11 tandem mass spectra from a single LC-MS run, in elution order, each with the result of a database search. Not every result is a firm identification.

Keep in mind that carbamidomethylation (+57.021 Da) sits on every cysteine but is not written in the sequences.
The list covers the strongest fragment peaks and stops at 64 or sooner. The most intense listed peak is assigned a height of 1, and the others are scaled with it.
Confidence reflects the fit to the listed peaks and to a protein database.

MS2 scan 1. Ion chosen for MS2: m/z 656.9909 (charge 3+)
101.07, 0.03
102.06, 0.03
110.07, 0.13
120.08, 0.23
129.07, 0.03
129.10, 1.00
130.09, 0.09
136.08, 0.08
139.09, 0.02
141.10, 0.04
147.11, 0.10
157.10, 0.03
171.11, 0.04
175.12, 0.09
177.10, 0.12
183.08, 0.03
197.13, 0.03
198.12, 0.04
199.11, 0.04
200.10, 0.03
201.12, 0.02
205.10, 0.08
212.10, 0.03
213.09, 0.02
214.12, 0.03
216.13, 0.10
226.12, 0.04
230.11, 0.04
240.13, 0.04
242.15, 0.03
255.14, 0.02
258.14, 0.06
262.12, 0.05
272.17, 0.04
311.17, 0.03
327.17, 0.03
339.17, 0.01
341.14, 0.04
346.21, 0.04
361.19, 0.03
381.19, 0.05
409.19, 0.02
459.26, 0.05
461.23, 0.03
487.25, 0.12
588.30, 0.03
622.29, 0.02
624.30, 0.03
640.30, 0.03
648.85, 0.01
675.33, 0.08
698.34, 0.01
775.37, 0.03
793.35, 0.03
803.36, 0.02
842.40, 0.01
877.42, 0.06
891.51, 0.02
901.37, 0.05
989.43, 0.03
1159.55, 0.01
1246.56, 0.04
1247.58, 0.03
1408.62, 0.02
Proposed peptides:
1) SKGFGFVSFERHEDAQK 90%
Theoretical neutral mass: 1967.9490 Da; Bond coverage: 6 of 16
Annotation: y1-18 = 129.10 | imm F = 120.08 | imm H = 110.07 | y1 = 147.11 | b2 = 216.13 | y1-17 = 130.09 | y15(2+) = 877.42 | y2-17 = 258.14 | int(GFG) = 262.12 | y3 = 346.21 | b2-17 = 199.11 | b2-18 = 198.12 | y13(2+) = 775.37 | imm E = 102.06 | imm Q = 101.07 | y4 = 461.23 | int(GFGF) = 409.19 | b3-18 = 255.14 | y9 = 1159.55

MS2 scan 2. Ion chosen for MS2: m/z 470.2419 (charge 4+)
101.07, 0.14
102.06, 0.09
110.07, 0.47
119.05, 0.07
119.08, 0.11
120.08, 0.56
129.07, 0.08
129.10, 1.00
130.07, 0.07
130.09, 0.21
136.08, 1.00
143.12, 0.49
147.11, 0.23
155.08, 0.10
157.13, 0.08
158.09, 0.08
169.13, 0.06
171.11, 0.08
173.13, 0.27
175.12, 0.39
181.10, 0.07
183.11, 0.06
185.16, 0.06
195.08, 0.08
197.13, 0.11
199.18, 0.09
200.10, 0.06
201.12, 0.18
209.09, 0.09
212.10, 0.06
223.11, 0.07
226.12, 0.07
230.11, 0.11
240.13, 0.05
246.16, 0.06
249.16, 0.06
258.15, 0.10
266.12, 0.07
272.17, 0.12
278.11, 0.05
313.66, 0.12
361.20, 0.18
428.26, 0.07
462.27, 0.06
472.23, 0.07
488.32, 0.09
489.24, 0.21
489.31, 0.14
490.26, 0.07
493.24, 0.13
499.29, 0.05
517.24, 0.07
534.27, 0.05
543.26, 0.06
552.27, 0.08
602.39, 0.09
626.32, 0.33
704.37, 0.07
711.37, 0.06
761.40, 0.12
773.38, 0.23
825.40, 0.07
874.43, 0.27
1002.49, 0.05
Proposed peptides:
1) GLKYNQATQTFHQWR 99%
Theoretical neutral mass: 1876.9333 Da; Bond coverage: 10 of 14
Annotation: imm Y = 136.08 | imm F = 120.08 | a2 = 143.12 | imm H = 110.07 | y1 = 175.12 | y4 = 626.32 | y6 = 874.43 | y5 = 773.38 | y2 = 361.20 | imm Q = 101.07 | y7-17(2+) = 493.24 | y4(2+) = 313.66 | int(TQ) = 230.11 | y1-17 = 158.09 | b2 = 171.11 | y8(2+) = 552.27 | b6 = 704.37 | y3-17 = 472.23 | int(HQ) = 266.12 | int(TQ-18) = 212.10 | int(QA) = 200.10 | y8-18(2+) = 543.26 | b4 = 462.27 | int(KYNQ) = 534.27 | int(YN) = 278.11 | y7 = 1002.49

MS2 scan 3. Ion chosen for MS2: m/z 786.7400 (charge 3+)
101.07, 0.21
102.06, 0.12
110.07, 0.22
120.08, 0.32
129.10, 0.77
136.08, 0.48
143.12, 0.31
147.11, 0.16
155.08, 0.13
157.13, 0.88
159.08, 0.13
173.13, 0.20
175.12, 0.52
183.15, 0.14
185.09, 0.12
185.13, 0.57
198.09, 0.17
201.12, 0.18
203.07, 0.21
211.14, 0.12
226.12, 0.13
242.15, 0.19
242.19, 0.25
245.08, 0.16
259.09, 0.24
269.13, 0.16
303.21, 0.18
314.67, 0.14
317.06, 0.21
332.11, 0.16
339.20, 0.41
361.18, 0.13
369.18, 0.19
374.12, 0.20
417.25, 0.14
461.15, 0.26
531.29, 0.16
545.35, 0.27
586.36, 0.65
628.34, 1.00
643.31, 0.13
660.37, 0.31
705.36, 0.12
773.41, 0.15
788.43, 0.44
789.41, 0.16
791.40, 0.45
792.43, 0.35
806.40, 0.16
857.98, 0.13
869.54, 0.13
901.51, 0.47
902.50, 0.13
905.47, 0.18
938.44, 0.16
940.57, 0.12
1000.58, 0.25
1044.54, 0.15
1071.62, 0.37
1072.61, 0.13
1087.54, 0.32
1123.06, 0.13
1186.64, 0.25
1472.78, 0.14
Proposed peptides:
1) IASDEEIQGTKDAVIQDLERK 99%
Theoretical neutral mass: 2357.2074 Da; Bond coverage: 11 of 20
Annotation: a2 = 157.13 | y1-18 = 129.10 | b2 = 185.13 | y7 = 901.51 | y6 = 788.43 | y9 = 1071.62 | y14-17(2+) = 792.43 | y19(2+) = 1087.54 | y5 = 660.37 | y4 = 545.35 | int(SDEE) = 461.15 | y8 = 1000.58 | y10 = 1186.64 | imm Q = 101.07 | int(DEE) = 374.12 | b4-18 = 369.18 | y2 = 303.21 | int(SDE) = 332.11 | y1 = 147.11 | y20(2+) = 1123.06 | imm E = 102.06

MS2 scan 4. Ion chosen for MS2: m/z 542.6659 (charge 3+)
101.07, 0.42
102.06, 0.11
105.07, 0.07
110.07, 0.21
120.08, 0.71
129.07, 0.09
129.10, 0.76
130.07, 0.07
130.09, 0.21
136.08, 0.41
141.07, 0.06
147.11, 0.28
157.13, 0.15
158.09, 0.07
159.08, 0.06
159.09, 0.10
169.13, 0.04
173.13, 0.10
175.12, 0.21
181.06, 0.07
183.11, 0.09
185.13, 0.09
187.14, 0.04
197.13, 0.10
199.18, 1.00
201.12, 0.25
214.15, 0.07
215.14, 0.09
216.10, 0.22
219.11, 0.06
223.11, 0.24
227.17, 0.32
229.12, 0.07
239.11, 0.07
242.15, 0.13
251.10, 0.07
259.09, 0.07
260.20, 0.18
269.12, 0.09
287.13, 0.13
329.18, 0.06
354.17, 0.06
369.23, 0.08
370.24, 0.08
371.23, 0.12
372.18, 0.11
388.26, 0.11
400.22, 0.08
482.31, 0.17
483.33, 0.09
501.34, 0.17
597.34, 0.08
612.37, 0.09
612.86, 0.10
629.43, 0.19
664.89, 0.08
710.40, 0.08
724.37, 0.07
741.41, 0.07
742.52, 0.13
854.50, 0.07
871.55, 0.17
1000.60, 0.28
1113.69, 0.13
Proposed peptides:
1) LLASQLEEIKLQIK 99%
Theoretical neutral mass: 1624.9764 Da; Bond coverage: 11 of 13
Annotation: a2 = 199.18 | y1-18 = 129.10 | imm Q = 101.07 | b2 = 227.17 | y1 = 147.11 | y8 = 1000.60 | y1-17 = 130.09 | y5 = 629.43 | y2 = 260.20 | y4 = 501.34 | y7 = 871.55 | int(ASQ) = 287.13 | y9 = 1113.69 | y6 = 742.52 | y3-17 = 371.23 | int(LEE) = 372.18 | imm E = 102.06 | y3 = 388.26 | y10-17(2+) = 612.86 | int(ASQ-18) = 269.12 | y4-18 = 483.33 | y10-18(2+) = 612.37 | int(LASQ) = 400.22 | y3-18 = 370.24 | y11(2+) = 664.89 | int(SQL) = 329.18 | int(LEE-18) = 354.17

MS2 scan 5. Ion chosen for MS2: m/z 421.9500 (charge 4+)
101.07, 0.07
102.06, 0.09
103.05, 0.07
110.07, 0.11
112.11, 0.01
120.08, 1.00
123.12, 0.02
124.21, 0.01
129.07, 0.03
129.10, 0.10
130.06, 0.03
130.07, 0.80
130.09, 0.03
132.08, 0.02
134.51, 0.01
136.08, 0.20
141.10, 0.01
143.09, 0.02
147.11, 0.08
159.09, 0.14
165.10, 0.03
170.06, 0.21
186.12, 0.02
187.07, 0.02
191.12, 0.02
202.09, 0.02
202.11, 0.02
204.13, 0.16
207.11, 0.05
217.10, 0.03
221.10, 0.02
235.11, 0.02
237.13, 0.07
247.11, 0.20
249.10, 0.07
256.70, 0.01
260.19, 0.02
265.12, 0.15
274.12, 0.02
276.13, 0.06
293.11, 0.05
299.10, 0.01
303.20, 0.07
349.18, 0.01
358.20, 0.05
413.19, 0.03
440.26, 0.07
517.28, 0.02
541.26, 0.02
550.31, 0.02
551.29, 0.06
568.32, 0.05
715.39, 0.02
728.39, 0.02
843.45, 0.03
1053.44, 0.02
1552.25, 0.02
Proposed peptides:
1) EYFSWEGAFQHVGK 99%
Theoretical neutral mass: 1683.7682 Da; Bond coverage: 8 of 13
Annotation: imm F = 120.08 | imm Y = 136.08 | y2 = 204.13 | a2 = 265.12 | imm W = 159.09 | imm H = 110.07 | y1-18 = 129.10 | a1 = 102.06 | y1 = 147.11 | int(HV) = 237.13 | y4 = 440.26 | imm Q = 101.07 | y3 = 303.20 | y5-17 = 551.29 | int(FQ) = 276.13 | y6(2+) = 358.20 | y5 = 568.32 | int(FS-28) = 207.11 | b2 = 293.11 | int(GA) = 129.07 | y8 = 843.45 | y1-17 = 130.09 | int(FQH) = 413.19 | int(FS-18) = 217.10 | y6 = 715.39 | y2-18 = 186.12 | int(FS) = 235.11 | int(EG) = 187.07 | int(SW) = 274.12

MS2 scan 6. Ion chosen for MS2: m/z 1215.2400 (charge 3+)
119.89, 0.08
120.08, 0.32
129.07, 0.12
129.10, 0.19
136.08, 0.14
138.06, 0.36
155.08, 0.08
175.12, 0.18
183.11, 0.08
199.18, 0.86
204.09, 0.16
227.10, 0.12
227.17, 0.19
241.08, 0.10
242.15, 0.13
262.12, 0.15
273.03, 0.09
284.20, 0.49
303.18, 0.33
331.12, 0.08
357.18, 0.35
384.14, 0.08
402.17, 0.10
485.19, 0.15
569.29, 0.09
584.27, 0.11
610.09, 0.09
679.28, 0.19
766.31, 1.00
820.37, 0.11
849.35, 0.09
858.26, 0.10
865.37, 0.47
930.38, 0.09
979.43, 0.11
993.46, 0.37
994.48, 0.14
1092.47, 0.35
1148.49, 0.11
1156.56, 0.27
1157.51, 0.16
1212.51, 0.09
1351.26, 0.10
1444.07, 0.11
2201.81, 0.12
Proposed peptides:
1) LLGADSATVFNIQEPEEETANQEYKVSSCEQR at M+1 90%
Theoretical neutral mass: 3641.6791 Da; Bond coverage: 11 of 31
Annotation: y6 = 766.31 | a2 = 199.18 | b3 = 284.20 | y7 = 865.37 | y8 = 993.46 | int(LGAD) = 357.18 | y18(2+) = 1092.47 | y2 = 303.18 | imm F = 120.08 | y9 = 1156.56 | y5 = 679.28 | b2 = 227.17 | y1 = 175.12 | int(FN) = 262.12 | imm Y = 136.08 | int(IQ) = 242.15 | int(EP) = 227.10 | int(GA) = 129.07 | y16(2+) = 979.43 | y19-17(2+) = 1148.49 | y20-17(2+) = 1212.51

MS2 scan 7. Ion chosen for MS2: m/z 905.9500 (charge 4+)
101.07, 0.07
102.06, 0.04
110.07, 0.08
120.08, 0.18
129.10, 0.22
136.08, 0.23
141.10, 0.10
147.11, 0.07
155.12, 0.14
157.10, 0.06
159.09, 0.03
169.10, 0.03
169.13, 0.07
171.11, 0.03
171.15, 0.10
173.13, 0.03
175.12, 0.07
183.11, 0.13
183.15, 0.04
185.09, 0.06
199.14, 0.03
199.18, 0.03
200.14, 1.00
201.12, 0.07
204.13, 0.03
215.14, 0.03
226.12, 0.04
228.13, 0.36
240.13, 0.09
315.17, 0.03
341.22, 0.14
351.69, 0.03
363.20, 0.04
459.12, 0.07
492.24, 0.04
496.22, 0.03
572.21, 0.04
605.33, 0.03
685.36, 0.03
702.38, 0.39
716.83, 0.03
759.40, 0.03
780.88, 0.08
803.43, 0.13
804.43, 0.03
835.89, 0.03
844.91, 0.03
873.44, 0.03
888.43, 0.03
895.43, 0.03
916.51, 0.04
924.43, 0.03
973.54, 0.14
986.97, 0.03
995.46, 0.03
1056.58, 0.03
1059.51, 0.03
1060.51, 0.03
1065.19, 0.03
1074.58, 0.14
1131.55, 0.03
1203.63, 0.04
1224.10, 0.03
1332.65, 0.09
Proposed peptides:
1) NIISPPWDFREFEVEKQ[Deamidated]TAEETGLTPLETSR 60%
2) NIISPPWDFREFEVEKQTAEETGLTPLETSR at M+1 25%
The extra dalton could be deamidation or an isotope peak.
Annotation for the first candidate: a2 = 200.14 | y6 = 702.38 | b2 = 228.13 | imm F = 120.08 | y9 = 973.54 | b3 = 341.22 | y10 = 1074.58 | y7 = 803.43 | int(IS-18) = 183.11 | y12 = 1332.65 | int(IS) = 201.12 | y1 = 175.12 | int(SP) = 185.09 | int(SP-28) = 157.10 | y4 = 492.24 | y11 = 1203.63 | imm E = 102.06 | y3 = 363.20 | y8 = 916.51 | int(IS-28) = 173.13 | imm W = 159.09 | int(GL) = 171.11 | int(LT) = 215.14 | y6(2+) = 351.69 | y5 = 605.33 | y10-18 = 1056.58 | y27(3+) = 1065.19 | y6-17 = 685.36

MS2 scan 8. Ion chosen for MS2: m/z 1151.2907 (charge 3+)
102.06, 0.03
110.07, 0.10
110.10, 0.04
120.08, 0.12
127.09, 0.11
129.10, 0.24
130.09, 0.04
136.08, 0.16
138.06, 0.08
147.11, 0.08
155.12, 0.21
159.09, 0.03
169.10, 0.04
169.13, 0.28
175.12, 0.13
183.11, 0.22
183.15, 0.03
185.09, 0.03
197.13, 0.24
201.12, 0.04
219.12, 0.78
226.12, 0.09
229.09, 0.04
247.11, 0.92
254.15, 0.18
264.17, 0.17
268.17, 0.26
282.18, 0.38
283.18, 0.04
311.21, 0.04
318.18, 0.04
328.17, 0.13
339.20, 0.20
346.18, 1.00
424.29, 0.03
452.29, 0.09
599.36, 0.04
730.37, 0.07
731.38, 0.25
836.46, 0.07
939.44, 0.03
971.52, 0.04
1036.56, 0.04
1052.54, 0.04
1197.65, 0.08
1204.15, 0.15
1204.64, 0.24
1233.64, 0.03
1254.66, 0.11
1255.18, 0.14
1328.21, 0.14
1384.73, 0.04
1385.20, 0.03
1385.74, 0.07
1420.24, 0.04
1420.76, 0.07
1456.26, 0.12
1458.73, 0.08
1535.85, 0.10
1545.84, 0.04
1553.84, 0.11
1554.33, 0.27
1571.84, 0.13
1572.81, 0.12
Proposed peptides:
1) M[Oxidation]VVPVAALFTPLKERPDLPPIQYEPVLCSR 90%
Theoretical neutral mass: 3450.8407 Da; Bond coverage: 11 of 29
Annotation: b3 = 346.18 | b2 = 247.11 | a2 = 219.12 | b3-64 = 282.18 | int(VP-28) = 169.13 | int(PVA) = 268.17 | y6 = 731.38 | y20(2+) 13C = 1204.64 | int(VP) = 197.13 | b2-64 = 183.11 | int(PIQ) = 339.20 | imm Y = 136.08 | y20(2+) = 1204.15 | y22(2+) = 1328.21 | b3-18 = 328.17 | y13 = 1571.84 | y1 = 175.12 | imm F = 120.08 | y21(2+) = 1254.66 | y27(2+) = 1553.84 | int(PVAAL) = 452.29 | y12 = 1458.73 | y23(2+) = 1384.73 | y24(2+) = 1420.24 | int(PVAALF) = 599.36 | a3 = 318.18 | imm E = 102.06

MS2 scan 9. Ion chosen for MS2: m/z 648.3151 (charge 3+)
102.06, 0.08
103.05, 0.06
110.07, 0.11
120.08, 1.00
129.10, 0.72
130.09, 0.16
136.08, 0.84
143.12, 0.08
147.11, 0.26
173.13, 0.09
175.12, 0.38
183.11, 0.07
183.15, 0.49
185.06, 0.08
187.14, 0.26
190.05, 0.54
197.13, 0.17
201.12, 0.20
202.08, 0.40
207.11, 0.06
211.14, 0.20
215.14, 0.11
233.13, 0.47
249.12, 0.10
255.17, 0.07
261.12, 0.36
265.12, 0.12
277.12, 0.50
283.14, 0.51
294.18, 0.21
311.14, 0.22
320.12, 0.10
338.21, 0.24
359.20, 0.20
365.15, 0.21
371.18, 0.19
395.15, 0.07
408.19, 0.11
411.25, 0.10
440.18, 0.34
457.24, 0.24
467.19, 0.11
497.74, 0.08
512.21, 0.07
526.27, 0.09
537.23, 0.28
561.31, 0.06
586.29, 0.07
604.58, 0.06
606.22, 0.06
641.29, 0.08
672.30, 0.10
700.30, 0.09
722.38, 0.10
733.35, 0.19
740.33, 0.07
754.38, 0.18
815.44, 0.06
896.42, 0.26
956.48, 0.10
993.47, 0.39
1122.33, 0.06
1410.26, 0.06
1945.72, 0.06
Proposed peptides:
1) SNYFEVPLPYFEYFK 99%
Theoretical neutral mass: 1941.9189 Da; Bond coverage: 11 of 14
Annotation: imm F = 120.08 | imm Y = 136.08 | y1-18 = 129.10 | b2 = 202.08 | y7 = 993.47 | int(YFE) = 440.18 | int(PYFE) = 537.23 | y6 = 896.42 | y1 = 147.11 | y3 = 457.24 | b3 = 365.15 | y2 = 294.18 | y5 = 733.35 | y1-17 = 130.09 | int(PYF) = 408.19 | int(PYFEY) = 700.30 | b2-17 = 185.06 | imm E = 102.06 | b4 = 512.21 | b6 = 740.33 | y4 = 586.29

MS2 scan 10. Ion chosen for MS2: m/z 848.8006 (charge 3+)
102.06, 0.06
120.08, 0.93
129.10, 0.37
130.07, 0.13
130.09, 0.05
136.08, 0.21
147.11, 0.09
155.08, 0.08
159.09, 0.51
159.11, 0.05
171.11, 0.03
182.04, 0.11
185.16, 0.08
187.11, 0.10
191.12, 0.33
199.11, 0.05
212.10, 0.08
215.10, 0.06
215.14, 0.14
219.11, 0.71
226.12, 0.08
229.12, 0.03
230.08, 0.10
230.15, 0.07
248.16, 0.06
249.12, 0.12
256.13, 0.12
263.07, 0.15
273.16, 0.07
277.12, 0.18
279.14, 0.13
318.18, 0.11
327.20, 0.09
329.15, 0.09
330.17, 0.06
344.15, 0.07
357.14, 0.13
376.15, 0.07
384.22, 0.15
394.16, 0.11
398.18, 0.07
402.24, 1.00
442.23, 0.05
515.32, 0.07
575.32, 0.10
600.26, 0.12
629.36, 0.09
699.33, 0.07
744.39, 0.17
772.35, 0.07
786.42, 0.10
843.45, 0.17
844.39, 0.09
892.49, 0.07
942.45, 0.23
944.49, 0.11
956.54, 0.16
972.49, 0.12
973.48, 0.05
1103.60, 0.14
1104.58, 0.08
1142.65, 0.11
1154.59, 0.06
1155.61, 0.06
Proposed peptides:
1) FAVPTKFTPNWLSVLVDNLPGTK 99%
Theoretical neutral mass: 2543.3788 Da; Bond coverage: 12 of 22
Annotation: y4 = 402.24 | imm F = 120.08 | b2 = 219.11 | imm W = 159.09 | y1-18 = 129.10 | a2 = 191.12 | y7 = 744.39 | y9 = 956.54 | y4-18 = 384.22 | b10 = 1103.60 | int(FT) = 249.12 | int(PGT) = 256.13 | y11 = 1142.65 | b3 = 318.18 | b14-17(2+) = 786.42 | int(PTKFT) = 575.32 | int(SV) = 187.11 | int(DN) = 230.08 | int(PTK) = 327.20 | y6 = 629.36 | y1 = 147.11 | int(VDN) = 329.15 | int(PG) = 155.08 | int(PN) = 212.10 | b8 = 892.49 | y5 = 515.32 | int(PNW) = 398.18 | y2-18 = 230.15 | y2 = 248.16 | int(VD) = 215.10 | int(PT) = 199.11 | y1-17 = 130.09 | int(SV-28) = 159.11 | int(LVDN) = 442.23 | int(AV) = 171.11

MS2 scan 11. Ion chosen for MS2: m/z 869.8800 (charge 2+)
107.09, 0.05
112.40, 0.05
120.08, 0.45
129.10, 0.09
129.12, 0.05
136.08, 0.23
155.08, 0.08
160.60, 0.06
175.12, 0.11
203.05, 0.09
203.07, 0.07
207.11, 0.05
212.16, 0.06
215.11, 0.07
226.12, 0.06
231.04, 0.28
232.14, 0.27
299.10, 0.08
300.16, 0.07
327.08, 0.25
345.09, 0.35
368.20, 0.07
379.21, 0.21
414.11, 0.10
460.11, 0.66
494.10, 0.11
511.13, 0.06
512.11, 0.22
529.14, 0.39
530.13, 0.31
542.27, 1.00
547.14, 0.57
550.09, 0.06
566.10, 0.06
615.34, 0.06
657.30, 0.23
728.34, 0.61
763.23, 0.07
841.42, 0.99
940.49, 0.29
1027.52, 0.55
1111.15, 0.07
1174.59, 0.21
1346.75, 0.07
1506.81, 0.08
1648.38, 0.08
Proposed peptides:
1) CSNDSFSVIADYFGR at M+1 75%
2) CSN[Deamidated]DSFSVIADYFGR 10%
The extra dalton could be deamidation or an isotope peak.
Annotation for the first candidate: y4 = 542.27 | y7 = 841.42 | b4-17 = 460.11 | y6 = 728.34 | b5-17 = 547.14 | y9 = 1027.52 | imm F = 120.08 | b3-17 = 345.09 | y8 = 940.49 | y2 = 232.14 | imm Y = 136.08 | y5 = 657.30 | y3 = 379.21 | y10 = 1174.59 | y1 = 175.12 | y2-17 = 215.11 | int(DS) = 203.07 | int(IAD) = 300.16

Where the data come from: The sample was prepared from Homo sapiens. Recorded for this sample: material: fibroblast cells; treatment: interleukin 1-beta; extract: nuclear protein fraction; method: data-dependent LC-MS/MS, Q Exactive, label-free. The protein sample was treated with trypsin for digestion. Spectra were acquired by HCD fragmentation.